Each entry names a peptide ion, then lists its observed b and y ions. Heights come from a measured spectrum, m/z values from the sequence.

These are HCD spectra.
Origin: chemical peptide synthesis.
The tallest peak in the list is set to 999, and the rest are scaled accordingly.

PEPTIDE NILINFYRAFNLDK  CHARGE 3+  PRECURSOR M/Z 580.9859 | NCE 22
BEGIN PEAKS
(1287.648 2) "y10"
(863.473 2) "y7"
(813.954 15) "y13++"
(757.412 999) "y12++"
(740.409 2) "b12++"
(707.372 3) "y6"
(700.870 243) "y11++"
(644.328 88) "y10++"
(636.335 3) "y5"
(587.306 9) "y9++"
(553.311 2) "b9++"
(513.772 6) "y8++"
(489.267 2) "y4"
(454.302 5) "b4"
(432.240 1) "y7++"
(375.224 2) "y3"
(341.218 52) "b3"
(262.140 5) "y2"
(228.134 184) "b2"
(147.113 9) "y1"
END PEAKS

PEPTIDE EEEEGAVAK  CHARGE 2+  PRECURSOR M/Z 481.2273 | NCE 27
BEGIN PEAKS
(703.362 679) "y7"
(574.320 628) "y6"
(445.277 999) "y5"
(388.255 94) "y4"
(352.185 86) "y7++"
(317.218 378) "y3"
(259.092 289) "b2"
(218.150 594) "y2"
(147.113 424) "y1"
END PEAKS

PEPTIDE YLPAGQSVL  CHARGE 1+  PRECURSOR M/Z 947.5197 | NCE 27
BEGIN PEAKS
(816.425 71) "b8"
(784.456 26) "y8"
(717.357 57) "b7"
(671.372 999) "y7"
(630.325 91) "b6"
(574.320 10) "y6"
(503.282 27) "y5"
(502.266 29) "b5"
(446.261 19) "y4"
(445.245 40) "b4"
(374.207 25) "b3"
(318.202 12) "y3"
(277.155 51) "b2"
(231.170 5) "y2"
(132.102 2) "y1"
END PEAKS

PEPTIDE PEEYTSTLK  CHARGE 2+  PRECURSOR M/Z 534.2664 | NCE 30
BEGIN PEAKS
(970.473 786) "y8"
(841.430 999) "y7"
(808.336 46) "b7"
(712.388 337) "y6"
(620.256 23) "b5"
(549.324 203) "y5"
(519.209 80) "b4"
(448.277 115) "y4"
(421.219 57) "y7++"
(361.245 62) "y3"
(356.697 14) "y6++"
(356.145 316) "b3"
(260.197 119) "y2"
(227.103 675) "b2"
(147.113 320) "y1"
END PEAKS

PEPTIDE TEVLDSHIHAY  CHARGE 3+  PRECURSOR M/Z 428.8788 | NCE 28
BEGIN PEAKS
(955.463 244) "y8"
(895.452 19) "b8"
(842.379 656) "y7"
(782.368 10) "b7"
(727.352 208) "y6"
(645.309 35) "b6"
(640.320 97) "y5"
(592.291 196) "y10++"
(552.278 81) "b10++"
(527.769 999) "y9++"
(516.759 48) "b9++"
(503.261 163) "y4"
(478.235 945) "y8++"
(421.693 288) "y7++"
(390.177 314) "y3"
(364.180 363) "y6++"
(330.166 100) "b3"
(320.664 46) "y5++"
(253.118 272) "y2"
(231.098 855) "b2"
(182.081 364) "y1"
END PEAKS

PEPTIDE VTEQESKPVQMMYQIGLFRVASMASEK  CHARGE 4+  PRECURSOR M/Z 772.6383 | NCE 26
BEGIN PEAKS
(1257.614 117) "b11"
(1143.576 294) "y20++"
(1126.574 113) "b10"
(1095.049 123) "y19++"
(1045.515 331) "y18++"
(996.826 131) "y26+++"
(981.987 850) "b17++"
(981.486 523) "y17++"
(978.504 100) "y9"
(963.143 162) "y25+++"
(920.129 194) "y24+++"
(915.966 699) "y16++"
(909.122 68) "b24+++"
(885.443 79) "b23+++"
(850.445 881) "y15++"
(840.392 96) "b14++"
(834.429 176) "y22+++"
(802.394 76) "b7"
(768.914 655) "y14++"
(723.334 70) "y7"
(704.884 521) "y13++"
(697.346 68) "y18+++"
(654.660 76) "y17+++"
(648.342 666) "y12++"
(629.311 174) "b11++"
(587.267 154) "b5"
(563.791 191) "b10++"
(458.225 94) "b4"
(434.225 88) "y4"
(330.166 82) "b3"
(201.123 999) "b2"
(147.113 385) "y1"
END PEAKS

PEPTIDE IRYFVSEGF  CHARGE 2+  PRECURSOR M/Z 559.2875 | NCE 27
BEGIN PEAKS
(1004.484 18) "y8"
(952.489 686) "b8"
(895.467 999) "b7"
(848.383 11) "y7"
(766.425 371) "b6"
(679.393 698) "b5"
(580.324 153) "b4"
(538.251 27) "y5"
(476.748 47) "b8++"
(448.237 18) "b7++"
(439.182 95) "y4"
(433.256 20) "b3"
(383.716 12) "b6++"
(352.150 61) "y3"
(270.192 60) "b2"
(223.108 861) "y2"
(166.086 745) "y1"
END PEAKS

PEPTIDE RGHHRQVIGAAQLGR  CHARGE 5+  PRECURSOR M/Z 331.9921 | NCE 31
BEGIN PEAKS
(592.331 48) "b11++"
(556.813 334) "b10++"
(521.294 949) "b9++"
(492.784 69) "b8++"
(473.283 26) "y4"
(436.242 327) "b7++"
(386.707 263) "b6++"
(351.189 60) "b3"
(347.865 117) "b9+++"
(345.224 468) "y3"
(322.678 138) "b5++"
(291.163 151) "b7+++"
(258.141 90) "b6+++"
(232.140 751) "y2"
(176.098 30) "b3++"
(175.119 999) "y1"
(173.116 31) "y3++"
END PEAKS

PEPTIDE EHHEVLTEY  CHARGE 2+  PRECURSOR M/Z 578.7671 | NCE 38
BEGIN PEAKS
(975.453 7) "b8"
(846.410 24) "b7"
(745.363 127) "b6"
(632.279 580) "b5"
(533.210 761) "b4"
(423.709 21) "b7++"
(412.171 19) "y3"
(404.168 630) "b3"
(373.185 32) "b6++"
(316.643 83) "b5++"
(311.124 30) "y2"
(267.109 862) "b2"
(182.081 999) "y1"
END PEAKS

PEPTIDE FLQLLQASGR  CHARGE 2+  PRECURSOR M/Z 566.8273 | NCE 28
BEGIN PEAKS
(872.495 814) "y8"
(744.436 869) "y7"
(631.352 999) "y6"
(615.386 179) "b5"
(518.268 915) "y5"
(502.302 321) "b4"
(493.293 112) "y9++"
(436.751 346) "y8++"
(390.210 483) "y4"
(389.218 654) "b3"
(319.172 286) "y3"
(261.160 673) "b2"
(259.638 84) "y5++"
(232.140 111) "y2"
(175.119 147) "y1"
END PEAKS

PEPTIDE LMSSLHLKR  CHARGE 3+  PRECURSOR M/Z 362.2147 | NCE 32
BEGIN PEAKS
(840.505 306) "y7"
(753.473 199) "y6"
(666.441 181) "y5"
(553.357 800) "y4"
(486.276 89) "y8++"
(420.756 464) "y7++"
(416.298 619) "y3"
(377.240 310) "y6++"
(333.724 195) "y5++"
(303.214 279) "y2"
(277.182 692) "y4++"
(245.132 45) "b2"
(175.119 999) "y1"
END PEAKS

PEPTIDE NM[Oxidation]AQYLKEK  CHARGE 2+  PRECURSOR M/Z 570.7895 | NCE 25
BEGIN PEAKS
(994.466 198) "b8"
(879.493 999) "y7"
(865.424 36) "b7"
(808.456 315) "y6"
(737.329 144) "b6"
(680.398 272) "y5"
(624.245 131) "b5"
(517.334 104) "y4"
(513.768 313) "y8++"
(497.737 21) "b8++"
(461.181 137) "b4"
(440.250 26) "y7++"
(404.250 218) "y3"
(333.123 186) "b3"
(276.155 188) "y2"
(262.086 702) "b2"
(147.113 193) "y1"
END PEAKS

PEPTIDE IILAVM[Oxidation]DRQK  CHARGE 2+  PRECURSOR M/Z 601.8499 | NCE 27
BEGIN PEAKS
(1089.609 39) "y9"
(1056.587 61) "b9"
(976.524 681) "y8"
(928.528 26) "b8"
(863.440 441) "y7"
(792.403 286) "y6"
(772.427 76) "b7"
(693.335 202) "y5"
(546.299 78) "y4"
(545.308 333) "y9++"
(510.365 58) "b5"
(488.766 999) "y8++"
(432.224 145) "y7++"
(431.272 256) "y3"
(411.297 141) "b4"
(396.705 44) "y6++"
(340.259 237) "b3"
(275.171 28) "y2"
(227.175 714) "b2"
(147.113 87) "y1"
END PEAKS